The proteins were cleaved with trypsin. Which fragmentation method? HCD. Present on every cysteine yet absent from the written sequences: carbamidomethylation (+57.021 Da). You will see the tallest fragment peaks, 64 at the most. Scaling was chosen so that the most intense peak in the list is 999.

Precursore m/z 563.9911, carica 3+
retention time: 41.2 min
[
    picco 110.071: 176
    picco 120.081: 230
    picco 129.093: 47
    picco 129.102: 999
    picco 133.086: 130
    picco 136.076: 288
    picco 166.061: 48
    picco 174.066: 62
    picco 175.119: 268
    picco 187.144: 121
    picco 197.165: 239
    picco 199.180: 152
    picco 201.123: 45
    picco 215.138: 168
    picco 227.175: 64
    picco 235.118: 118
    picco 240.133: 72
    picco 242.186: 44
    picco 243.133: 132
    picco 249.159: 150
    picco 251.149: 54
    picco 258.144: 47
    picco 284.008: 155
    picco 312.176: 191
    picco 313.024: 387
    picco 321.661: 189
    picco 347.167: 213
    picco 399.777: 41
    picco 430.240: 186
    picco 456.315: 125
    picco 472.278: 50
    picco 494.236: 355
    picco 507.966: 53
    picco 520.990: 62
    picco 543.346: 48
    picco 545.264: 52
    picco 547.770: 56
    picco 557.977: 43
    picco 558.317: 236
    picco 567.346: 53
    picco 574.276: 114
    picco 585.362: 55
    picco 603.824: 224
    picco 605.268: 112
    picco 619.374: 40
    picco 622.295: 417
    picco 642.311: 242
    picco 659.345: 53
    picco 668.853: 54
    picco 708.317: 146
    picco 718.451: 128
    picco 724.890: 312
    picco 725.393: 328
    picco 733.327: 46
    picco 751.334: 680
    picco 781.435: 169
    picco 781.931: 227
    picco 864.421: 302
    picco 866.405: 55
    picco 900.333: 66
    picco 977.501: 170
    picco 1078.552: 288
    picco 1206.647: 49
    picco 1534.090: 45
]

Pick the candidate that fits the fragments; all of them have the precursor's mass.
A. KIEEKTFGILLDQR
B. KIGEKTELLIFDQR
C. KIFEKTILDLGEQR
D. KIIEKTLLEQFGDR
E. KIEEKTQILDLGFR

Answer D: KIIEKTLLEQFGDR. Counting the matched b and y ions gives 4 for A, 4 for B, 4 for C, 13 for D and 4 for E.

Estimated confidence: 0.99
Marked peaks: 175.119 y1 | 347.167 y3 | 494.236 y4 | 622.295 y5 | 751.334 y6 | 864.421 y7 | 977.501 y8 | 1078.552 y9 | 1206.647 y10 | 603.824 y10(2+) | 724.890 y12(2+) | 781.435 y13(2+) | 242.186 b2 | 605.268 y5-NH3 | 733.327 y6-H2O | 659.345 y11-H2O(2+) | 558.317 prec-NH3(3+) | 187.144 internal TL-CO | 199.180 internal II-CO | 215.138 internal TL | 227.175 internal II | 240.133 internal EK-H2O | 243.133 internal IE | 258.144 internal EK | 456.315 internal KTLL | 472.278 internal IEKT | 120.081 immonium F | 725.393 y12(2+) iso1 | 781.931 y13(2+) iso1